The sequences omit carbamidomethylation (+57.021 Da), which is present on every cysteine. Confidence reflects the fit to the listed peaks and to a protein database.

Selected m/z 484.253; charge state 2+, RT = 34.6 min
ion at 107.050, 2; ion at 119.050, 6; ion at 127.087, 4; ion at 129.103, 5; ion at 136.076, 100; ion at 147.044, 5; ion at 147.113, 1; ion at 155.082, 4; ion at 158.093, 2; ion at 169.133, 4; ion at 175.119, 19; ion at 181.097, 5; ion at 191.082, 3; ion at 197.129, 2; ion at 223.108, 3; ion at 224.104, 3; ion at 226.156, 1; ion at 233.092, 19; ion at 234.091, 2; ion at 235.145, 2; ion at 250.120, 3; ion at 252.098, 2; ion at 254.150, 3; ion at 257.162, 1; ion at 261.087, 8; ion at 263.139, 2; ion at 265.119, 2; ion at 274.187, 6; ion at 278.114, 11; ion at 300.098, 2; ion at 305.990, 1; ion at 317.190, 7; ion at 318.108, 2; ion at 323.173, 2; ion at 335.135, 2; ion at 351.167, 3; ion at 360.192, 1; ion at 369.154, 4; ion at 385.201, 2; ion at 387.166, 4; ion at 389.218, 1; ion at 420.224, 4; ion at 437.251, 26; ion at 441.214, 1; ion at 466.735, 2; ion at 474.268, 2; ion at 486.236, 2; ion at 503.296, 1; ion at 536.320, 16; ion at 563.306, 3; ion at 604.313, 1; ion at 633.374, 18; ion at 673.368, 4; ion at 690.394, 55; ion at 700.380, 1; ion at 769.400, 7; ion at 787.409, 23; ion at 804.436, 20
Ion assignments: 175.12 is y1+, 274.19 is y2+, 437.25 is y3+, 536.32 is y4+, 633.37 is y5+, 317.19 is y5++, 690.39 is y6+, 804.44 is y7+, 278.11 is b2+, 335.14 is b3+, 158.09 is y1-NH3+, 257.16 is y2-NH3+, 420.22 is y3-NH3+, 673.37 is y6-NH3+, 787.41 is y7-NH3+, 261.09 is b2-NH3+, 318.11 is b3-NH3+, 250.12 is a2+, 127.09 is internal GP-CO, 155.08 is internal GP, 169.13 is internal PV-CO, 197.13 is internal PV, 235.15 is internal VY-CO, 254.15 is internal GPV, 263.14 is internal VY, 360.19 is internal PVY, 136.08 is imm. Y
Assignment: YNGPVYVR
Probability: 0.99
Mods: none
Chemical formula: C45H66N12O12
Calculated mass: 966.4923 Da
Cleavages seen: 7 of 7
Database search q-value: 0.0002
Protein: Transketolase, pyridine binding subunit (tkt2, Q180V8)
Organism: Clostridioides difficile
Observed mass: 966.491 Da
Residues the ladder does not order: none

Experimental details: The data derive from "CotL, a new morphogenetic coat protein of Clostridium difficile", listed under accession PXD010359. Origin (species): Clostridioides difficile 630. Protease used: trypsin. Instrument: Q Exactive HF (fragmentation by HCD).